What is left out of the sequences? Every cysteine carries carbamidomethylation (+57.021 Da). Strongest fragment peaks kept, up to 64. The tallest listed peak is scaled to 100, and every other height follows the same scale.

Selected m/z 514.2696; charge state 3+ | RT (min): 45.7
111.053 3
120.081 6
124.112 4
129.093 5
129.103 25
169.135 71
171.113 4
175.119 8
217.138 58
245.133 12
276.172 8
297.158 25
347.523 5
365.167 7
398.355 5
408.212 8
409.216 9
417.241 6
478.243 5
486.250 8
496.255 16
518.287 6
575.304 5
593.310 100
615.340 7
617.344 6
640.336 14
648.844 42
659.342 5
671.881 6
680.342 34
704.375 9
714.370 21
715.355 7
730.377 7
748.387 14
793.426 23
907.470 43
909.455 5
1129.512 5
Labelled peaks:
| m/z | ion |
|---|---|
| 175.119 | y1 +R |
| 496.255 | y4 +SFS |
| 593.310 | y5 +P |
| 297.158 | y5^2+ |
| 680.342 | y6 +S |
| 793.426 | y7 +L |
| 907.470 | y8 +N |
| 518.287 | y9^2+ +K |
| 648.844 | y12^2+ +GGF |
| 714.370 | y13^2+ +M |
| 245.133 | b2 +LM |
| 748.387 | b7 |
| 640.336 | b12^2+ |
| 478.243 | y4-18 |
| 575.304 | y5-18 |
| 730.377 | b7-18 |
| 217.138 | a2 |
| 276.172 | int(FK) |
| 120.081 | immonium F |
Putative IDs:
  LMGGFKNLSPSFSR: 99%
Modified residues: none
Elemental formula: C69H109N19O19S
Theoretical neutral mass: 1539.7868 Da
Error: +0.1 ppm
Cleavages seen: 10 of 13
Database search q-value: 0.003
Protein match: Lysine-rich nucleolar protein 1 (KNOP1, Q1ED39)
Protein positions: 379-392
Neutral mass: 1539.787 Da
Residues the ladder does not order: G3-F5, S11-F12

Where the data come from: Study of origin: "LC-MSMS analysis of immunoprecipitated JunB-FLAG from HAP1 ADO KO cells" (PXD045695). Sample species: Homo sapiens. The enzyme used for digestion was trypsin. MS2 spectra: HCD, acquired on Orbitrap Eclipse.